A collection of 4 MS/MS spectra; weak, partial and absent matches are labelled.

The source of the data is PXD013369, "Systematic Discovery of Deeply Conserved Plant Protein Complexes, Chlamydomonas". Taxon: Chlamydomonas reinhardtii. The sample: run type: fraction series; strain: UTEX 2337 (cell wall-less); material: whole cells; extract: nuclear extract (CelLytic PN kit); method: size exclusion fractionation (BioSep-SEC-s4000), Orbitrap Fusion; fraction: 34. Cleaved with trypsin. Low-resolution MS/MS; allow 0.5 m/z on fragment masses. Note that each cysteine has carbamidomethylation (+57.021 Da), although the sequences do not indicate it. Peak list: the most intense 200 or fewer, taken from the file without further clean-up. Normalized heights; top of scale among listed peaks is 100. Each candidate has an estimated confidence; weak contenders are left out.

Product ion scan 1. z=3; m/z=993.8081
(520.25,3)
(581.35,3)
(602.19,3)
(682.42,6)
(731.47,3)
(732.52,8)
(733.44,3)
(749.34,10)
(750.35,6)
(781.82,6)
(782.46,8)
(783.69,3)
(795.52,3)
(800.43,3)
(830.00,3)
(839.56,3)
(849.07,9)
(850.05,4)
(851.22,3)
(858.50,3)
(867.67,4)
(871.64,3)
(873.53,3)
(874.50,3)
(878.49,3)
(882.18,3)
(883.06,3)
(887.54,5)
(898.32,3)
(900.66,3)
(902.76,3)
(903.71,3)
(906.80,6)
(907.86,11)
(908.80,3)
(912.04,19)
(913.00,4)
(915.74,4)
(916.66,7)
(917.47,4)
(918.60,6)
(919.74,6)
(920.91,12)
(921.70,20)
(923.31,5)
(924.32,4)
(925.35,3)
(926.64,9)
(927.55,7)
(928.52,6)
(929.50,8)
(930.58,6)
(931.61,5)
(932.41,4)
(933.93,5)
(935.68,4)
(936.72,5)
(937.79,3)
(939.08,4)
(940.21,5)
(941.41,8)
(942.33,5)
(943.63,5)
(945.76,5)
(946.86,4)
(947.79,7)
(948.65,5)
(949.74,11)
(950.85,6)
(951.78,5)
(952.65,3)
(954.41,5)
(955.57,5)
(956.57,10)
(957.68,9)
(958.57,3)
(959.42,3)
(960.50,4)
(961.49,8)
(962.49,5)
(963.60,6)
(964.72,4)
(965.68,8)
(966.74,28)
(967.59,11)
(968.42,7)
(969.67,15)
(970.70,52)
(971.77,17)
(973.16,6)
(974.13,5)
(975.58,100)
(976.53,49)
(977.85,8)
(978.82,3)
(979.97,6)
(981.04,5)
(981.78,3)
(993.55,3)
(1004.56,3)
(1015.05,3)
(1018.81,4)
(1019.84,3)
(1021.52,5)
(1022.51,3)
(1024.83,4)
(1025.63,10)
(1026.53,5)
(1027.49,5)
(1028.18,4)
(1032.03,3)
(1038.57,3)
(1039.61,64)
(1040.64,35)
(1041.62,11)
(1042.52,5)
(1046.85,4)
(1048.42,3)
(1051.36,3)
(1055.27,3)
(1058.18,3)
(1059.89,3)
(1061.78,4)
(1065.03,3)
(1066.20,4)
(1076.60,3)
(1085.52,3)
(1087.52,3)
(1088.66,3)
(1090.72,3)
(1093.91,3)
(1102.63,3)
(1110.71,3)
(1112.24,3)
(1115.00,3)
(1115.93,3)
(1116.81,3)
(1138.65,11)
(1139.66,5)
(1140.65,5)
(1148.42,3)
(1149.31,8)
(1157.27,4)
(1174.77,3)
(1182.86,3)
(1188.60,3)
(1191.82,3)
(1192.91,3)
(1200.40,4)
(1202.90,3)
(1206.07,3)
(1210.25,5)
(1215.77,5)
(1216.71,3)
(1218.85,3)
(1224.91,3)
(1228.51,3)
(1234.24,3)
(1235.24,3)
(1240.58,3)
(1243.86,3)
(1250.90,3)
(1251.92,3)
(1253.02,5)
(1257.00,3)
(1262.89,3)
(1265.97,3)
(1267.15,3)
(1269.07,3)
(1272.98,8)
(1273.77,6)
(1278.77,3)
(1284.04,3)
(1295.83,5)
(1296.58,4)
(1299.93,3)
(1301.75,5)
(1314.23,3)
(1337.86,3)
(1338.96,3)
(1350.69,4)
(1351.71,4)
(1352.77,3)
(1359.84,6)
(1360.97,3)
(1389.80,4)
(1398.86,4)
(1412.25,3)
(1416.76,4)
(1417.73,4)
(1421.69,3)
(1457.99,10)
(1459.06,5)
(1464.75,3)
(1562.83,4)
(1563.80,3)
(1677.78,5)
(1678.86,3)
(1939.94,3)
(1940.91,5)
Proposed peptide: ELQCAFEFDPILVDYVPFITSMTSR selected as M+1
ID confidence: good, 90%
Close rivals: none
Fragment annotation: 581.35 y5, 682.42 y6, 749.34 b6, 750.35 b6 iso1, 795.52 y7, 878.49 b7, 912.04 b15-H2O++, 920.91 b15++, 970.70 b16++, 1025.63 b8, 1026.53 b8 iso1, 1039.61 y9, 1040.64 y9 iso1, 1138.65 y10, 1139.66 y10 iso1, 1149.31 b19++, 1301.75 y11, 1350.69 b11, 1351.71 b11 iso1, 1562.83 b13, 1563.80 b13 iso1, 1677.78 b14, 1678.86 b14 iso1, 1939.94 b16, 1940.91 b16 iso1

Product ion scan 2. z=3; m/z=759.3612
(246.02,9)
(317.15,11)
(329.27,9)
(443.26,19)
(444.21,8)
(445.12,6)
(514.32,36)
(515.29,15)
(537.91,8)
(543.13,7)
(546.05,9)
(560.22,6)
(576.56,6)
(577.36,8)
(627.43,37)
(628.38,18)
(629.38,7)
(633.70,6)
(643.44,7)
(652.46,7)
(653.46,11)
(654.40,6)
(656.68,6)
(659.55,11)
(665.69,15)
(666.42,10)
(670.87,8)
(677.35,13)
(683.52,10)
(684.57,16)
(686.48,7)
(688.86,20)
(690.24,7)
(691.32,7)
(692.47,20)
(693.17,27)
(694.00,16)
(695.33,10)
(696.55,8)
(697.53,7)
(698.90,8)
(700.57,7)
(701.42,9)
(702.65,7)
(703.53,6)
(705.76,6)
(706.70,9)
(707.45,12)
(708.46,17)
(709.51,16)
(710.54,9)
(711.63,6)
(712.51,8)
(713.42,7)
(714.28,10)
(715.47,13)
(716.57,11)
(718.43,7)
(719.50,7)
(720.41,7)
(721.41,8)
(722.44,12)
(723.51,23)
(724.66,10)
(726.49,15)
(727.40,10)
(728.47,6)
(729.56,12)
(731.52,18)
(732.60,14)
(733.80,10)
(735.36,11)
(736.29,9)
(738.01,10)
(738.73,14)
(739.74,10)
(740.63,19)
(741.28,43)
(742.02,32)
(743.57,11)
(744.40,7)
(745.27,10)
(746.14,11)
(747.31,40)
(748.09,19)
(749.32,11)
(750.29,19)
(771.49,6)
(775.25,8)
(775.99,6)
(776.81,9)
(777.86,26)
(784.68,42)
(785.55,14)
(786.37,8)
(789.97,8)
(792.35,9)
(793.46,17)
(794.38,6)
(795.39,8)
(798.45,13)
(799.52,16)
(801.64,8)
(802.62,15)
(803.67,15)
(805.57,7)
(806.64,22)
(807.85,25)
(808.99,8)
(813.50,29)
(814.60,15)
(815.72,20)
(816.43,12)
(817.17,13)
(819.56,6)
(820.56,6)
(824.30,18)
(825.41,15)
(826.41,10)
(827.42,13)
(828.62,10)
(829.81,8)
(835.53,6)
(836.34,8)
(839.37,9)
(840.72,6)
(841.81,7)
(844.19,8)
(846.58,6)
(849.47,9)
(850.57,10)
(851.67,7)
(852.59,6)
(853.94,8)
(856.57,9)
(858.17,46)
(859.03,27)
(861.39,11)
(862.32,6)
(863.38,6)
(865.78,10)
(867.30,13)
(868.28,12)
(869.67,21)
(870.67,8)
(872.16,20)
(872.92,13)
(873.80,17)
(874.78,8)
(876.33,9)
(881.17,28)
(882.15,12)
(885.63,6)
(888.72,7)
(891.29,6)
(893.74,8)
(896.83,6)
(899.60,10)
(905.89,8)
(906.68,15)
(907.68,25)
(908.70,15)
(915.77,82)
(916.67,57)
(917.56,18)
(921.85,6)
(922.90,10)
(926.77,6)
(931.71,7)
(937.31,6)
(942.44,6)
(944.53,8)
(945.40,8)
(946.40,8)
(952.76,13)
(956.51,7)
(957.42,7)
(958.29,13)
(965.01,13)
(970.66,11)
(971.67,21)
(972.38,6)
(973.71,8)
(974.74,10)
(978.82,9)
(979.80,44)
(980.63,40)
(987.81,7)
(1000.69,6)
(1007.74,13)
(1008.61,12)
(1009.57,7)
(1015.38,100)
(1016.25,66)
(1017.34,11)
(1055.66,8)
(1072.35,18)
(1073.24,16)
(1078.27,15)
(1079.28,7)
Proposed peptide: MNAQDFSNTLHAMSVLANPGR selected as M+2
ID confidence: firm, 98%
Close rivals: none
Fragment annotation: 246.02 b2, 317.15 b3, 329.27 y3, 443.26 y4, 514.32 y5, 515.29 y5 iso1, 560.22 b5, 627.43 y6, 628.38 y6 iso1, 707.45 b6, 726.49 y7, 731.52 b13++, 741.28 y14++, 784.68 y15++, 813.50 y8, 814.60 y8 iso1, 858.17 y16++, 881.17 b16++, 915.77 y17++, 944.53 y9, 973.71 b18++, 979.80 y18++, 1015.38 y19++ or y10, 1072.35 y20++

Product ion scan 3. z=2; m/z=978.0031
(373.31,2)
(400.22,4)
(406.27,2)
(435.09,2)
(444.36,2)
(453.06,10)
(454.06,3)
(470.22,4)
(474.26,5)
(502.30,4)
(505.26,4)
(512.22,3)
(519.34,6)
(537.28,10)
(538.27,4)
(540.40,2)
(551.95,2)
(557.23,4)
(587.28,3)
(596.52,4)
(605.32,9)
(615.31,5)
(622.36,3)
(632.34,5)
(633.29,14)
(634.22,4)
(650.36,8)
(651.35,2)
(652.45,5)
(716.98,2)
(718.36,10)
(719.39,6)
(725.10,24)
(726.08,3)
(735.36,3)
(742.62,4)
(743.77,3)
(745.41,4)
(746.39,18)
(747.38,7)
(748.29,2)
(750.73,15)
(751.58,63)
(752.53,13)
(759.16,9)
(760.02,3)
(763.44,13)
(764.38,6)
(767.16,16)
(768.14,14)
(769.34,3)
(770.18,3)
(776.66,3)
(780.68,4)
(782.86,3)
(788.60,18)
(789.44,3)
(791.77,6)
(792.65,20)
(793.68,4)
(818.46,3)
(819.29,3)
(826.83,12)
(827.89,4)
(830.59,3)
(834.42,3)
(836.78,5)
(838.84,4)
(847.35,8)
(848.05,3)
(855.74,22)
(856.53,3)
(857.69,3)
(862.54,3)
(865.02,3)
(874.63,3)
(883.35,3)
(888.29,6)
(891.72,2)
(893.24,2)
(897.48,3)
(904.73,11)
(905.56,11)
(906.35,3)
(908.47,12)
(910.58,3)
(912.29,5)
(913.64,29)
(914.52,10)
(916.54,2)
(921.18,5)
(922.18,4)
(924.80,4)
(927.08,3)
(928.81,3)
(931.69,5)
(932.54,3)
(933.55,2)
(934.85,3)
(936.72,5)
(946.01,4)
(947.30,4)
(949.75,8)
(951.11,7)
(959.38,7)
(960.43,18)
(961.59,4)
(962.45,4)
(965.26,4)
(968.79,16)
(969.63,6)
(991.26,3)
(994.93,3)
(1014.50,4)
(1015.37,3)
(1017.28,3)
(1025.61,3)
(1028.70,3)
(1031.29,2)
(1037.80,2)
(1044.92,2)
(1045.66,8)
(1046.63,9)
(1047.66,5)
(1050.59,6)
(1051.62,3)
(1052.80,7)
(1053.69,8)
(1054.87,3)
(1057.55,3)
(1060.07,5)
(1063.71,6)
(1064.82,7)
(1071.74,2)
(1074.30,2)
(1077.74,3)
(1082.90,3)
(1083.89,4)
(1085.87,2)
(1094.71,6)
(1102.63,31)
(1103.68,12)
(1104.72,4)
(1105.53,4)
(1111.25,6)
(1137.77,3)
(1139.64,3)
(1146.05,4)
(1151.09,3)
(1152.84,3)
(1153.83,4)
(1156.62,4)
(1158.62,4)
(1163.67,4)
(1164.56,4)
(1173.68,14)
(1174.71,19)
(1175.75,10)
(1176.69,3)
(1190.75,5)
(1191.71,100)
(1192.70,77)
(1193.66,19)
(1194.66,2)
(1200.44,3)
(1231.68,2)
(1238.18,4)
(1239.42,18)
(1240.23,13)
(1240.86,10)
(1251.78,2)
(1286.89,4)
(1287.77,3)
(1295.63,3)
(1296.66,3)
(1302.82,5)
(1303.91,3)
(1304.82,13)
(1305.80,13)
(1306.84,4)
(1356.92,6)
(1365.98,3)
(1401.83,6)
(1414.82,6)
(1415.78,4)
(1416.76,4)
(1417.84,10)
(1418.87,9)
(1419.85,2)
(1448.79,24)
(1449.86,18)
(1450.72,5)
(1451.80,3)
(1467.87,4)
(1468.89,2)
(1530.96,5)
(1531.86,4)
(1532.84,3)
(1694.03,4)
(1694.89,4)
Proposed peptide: IMGANYIPGEKKDLYNK selected as M+1
ID confidence: firm, 99%
Close rivals: none
Fragment annotation: 373.31 b4, 470.22 b5-NH3, 537.28 y4, 538.27 y4 iso1, 622.36 a6, 632.34 b6-H2O, 633.29 b6-NH3, 634.22 b6-NH3 iso1, 650.36 b6, 651.35 b6 iso1, 652.45 y5, 745.41 b7-H2O, 746.39 b7-NH3, 747.38 b7-NH3 iso1, 763.44 b7, 764.38 b7 iso1, 855.74 y15++, 904.73 b16++, 908.47 y7, 968.79 parent-H2O++, 1046.63 b10, 1047.66 b10 iso1, 1094.71 y9, 1156.62 b11-H2O, 1173.68 y10-H2O, 1174.71 b11, 1175.75 b11 iso1, 1191.71 y10, 1192.70 y10 iso1, 1302.82 b12, 1303.91 b12 iso1, 1304.82 y11, 1305.80 y11 iso1, 1417.84 b13, 1418.87 b13 iso1, 1467.87 y12, 1468.89 y12 iso1, 1530.96 b14, 1531.86 b14 iso1, 1694.03 b15, 1694.89 b15 iso1

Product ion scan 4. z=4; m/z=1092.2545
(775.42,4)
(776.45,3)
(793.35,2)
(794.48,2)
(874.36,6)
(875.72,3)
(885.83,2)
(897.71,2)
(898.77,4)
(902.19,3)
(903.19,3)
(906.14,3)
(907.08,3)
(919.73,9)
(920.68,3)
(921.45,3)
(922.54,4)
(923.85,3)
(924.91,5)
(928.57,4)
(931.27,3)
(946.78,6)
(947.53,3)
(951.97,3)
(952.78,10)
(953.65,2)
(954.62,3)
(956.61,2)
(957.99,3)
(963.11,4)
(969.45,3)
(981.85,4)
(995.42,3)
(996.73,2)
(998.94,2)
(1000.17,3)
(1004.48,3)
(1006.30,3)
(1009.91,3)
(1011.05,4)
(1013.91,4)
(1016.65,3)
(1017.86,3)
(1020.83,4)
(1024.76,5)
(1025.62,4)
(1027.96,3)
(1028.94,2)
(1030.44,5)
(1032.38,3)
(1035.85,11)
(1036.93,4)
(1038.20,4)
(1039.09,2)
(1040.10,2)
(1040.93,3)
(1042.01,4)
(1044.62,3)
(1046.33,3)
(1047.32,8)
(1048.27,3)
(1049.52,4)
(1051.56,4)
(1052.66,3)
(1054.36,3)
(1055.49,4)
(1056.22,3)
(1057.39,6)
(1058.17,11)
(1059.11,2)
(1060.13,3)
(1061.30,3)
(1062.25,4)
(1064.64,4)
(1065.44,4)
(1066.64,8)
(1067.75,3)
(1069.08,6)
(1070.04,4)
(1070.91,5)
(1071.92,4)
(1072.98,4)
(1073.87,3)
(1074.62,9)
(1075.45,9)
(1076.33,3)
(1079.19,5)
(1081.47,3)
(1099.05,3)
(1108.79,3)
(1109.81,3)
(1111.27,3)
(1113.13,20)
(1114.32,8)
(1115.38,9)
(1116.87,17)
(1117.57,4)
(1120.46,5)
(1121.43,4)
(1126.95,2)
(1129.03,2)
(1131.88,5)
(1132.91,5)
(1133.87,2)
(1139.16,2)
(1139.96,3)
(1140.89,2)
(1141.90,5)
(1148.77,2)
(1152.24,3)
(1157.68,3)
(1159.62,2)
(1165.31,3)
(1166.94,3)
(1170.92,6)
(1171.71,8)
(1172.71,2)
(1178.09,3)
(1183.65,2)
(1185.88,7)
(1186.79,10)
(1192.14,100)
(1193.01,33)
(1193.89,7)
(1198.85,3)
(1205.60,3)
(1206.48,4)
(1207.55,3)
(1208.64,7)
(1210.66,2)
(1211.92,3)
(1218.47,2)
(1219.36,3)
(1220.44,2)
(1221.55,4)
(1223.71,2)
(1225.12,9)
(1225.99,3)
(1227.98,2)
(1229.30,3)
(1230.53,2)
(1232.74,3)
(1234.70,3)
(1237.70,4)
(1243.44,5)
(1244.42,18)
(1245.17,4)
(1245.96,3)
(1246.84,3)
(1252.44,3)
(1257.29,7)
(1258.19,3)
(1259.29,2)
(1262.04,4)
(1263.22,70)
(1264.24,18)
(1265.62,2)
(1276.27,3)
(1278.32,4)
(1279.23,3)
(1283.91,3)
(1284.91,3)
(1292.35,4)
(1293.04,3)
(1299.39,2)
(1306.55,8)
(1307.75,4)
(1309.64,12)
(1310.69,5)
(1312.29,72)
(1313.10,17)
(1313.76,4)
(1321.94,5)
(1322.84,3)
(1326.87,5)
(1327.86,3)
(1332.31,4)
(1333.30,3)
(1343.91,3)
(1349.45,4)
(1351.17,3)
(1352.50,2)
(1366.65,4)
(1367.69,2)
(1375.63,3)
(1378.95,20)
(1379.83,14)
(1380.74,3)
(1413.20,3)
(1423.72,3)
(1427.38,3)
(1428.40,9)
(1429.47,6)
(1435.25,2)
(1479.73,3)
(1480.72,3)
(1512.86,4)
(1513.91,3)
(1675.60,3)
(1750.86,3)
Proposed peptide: MTSIFGGVPKPPAGGNPDSNTLISDMTTVICLDDYHCLDR selected as M+1
ID confidence: fair, 70%
Close rivals: MTSIFGGVPKPPAGGNPDSN(deam)TLISDMTTVICLDDYHCLDR (speculative, 5%); MTSIFGGVPKPPAGGN(deam)PDSNTLISDMTTVICLDDYHCLDR (speculative, 5%)
Fragment annotation, assuming the first: 793.35 b8, 919.73 y23+++, 1075.45 y8-H2O, 1076.33 y8-H2O iso1, 1115.38 b11, 1116.87 y30+++, 1206.48 y9, 1207.55 y9 iso1